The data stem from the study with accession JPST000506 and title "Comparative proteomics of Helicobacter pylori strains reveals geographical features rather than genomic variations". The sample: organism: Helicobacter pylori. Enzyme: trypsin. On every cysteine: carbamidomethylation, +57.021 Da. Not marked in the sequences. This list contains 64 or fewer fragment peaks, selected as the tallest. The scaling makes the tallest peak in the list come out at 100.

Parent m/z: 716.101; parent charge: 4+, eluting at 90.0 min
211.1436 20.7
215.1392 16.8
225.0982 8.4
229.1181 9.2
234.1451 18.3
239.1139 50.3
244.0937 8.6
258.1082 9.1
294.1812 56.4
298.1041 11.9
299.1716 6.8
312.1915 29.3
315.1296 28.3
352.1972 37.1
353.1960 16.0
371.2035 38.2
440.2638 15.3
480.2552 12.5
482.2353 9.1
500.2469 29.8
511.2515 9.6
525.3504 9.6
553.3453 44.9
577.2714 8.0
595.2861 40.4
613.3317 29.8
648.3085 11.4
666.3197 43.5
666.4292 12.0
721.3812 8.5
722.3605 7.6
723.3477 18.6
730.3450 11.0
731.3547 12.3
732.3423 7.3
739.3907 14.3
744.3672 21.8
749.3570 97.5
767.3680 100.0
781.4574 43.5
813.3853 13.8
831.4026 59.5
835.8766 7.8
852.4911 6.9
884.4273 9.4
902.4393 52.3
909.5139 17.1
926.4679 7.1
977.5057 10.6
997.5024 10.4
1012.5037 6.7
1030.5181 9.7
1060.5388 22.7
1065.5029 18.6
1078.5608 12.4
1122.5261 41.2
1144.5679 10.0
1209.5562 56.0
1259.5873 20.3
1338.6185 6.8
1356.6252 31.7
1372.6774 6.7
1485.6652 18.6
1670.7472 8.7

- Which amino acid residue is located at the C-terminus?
  K, lysine.

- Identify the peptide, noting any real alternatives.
  #1 THLQDATPLTLGQEFSGYASMLEHSK - 0.99

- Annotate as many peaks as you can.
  {"internal PL": 211.1436, "internal LT": 215.1392, "internal HS": 225.0982, "y2+": 234.1451, "b2+": 239.1139, "internal QD": 244.0937, "internal QE": 258.1082, "internal TPL-H2O": 294.1812, "internal LGQ": 299.1716, "internal TPL": 312.1915, "internal QDA": 315.1296, "b3+": 352.1972, "y3-H2O+": 353.1960, "y3+": 371.2035, "b4+": 480.2552, "y4-H2O+": 482.2353, "y4+": 500.2469, "b5-H2O+": 577.2714, "b5+": 595.2861, "y5+": 613.3317, "b6-H2O+": 648.3085, "b6+": 666.3197, "y6+": 744.3672, "b7-H2O+": 749.3570, "b7+": 767.3680, "y7-H2O+": 813.3853, "y7+": 831.4026, "y15++": 835.8766, "y8-H2O+": 884.4273, "y8+": 902.4393, "b9+": 977.5057, "b10-H2O+": 1060.5388, "y9+": 1065.5029, "b10+": 1078.5608, "y10+": 1122.5261, "y11+": 1209.5562, "y12-H2O+": 1338.6185, "y12+": 1356.6252, "y13+": 1485.6652, "y15+": 1670.7472}

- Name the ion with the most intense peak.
  m/z 767.3680 corresponds to b7+, i.e. the first 7 residues (THLQDAT), charge 1+.

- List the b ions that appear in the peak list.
  b2, b3, b4, b5, b6, b7, b9 and b10.